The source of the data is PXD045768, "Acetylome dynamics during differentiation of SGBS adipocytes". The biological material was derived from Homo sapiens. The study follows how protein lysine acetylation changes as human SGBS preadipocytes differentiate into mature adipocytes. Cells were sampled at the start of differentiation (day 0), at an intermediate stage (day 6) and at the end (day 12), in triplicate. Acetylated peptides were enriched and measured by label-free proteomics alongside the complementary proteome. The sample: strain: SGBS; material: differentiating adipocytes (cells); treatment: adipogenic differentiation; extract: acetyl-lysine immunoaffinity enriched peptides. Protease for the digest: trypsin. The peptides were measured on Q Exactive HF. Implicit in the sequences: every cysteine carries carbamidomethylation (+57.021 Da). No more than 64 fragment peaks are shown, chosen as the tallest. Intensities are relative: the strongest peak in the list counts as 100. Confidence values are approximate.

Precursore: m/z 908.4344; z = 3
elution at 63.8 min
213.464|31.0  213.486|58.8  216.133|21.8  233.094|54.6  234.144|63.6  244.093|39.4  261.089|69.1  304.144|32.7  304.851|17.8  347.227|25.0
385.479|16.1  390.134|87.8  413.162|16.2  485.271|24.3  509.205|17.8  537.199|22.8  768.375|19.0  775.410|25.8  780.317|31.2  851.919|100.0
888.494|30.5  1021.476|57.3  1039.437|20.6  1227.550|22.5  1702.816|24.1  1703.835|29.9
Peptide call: MEEFKDQLPADECNKLK[Acetyl]EEISK, 90%
Modified residues: acetylation on K17
Theoretical neutral mass: 2722.2830 Da
Cleavages seen: 9 of 21
Species: Homo sapiens
Neutral mass: 2722.281 Da
Residues the ladder does not order: M1-E2, K5-D6, Q7-L8, P9-K15, K17-E19, S21-K22
Peak assignments:
- y14^2, 851.919
- b3, 390.134
- b2, 261.089
- y2, 234.144
- b8, 1021.476
- a2, 233.094
- internal DQ, 244.093
- b6, 780.317
- y7, 888.494
- y6, 775.410
- y3, 347.227
- internal KDQL, 485.271
- y14, 1702.816
- b4, 537.199
- y2-H2O, 216.133
- a4, 509.205
- internal PADE, 413.162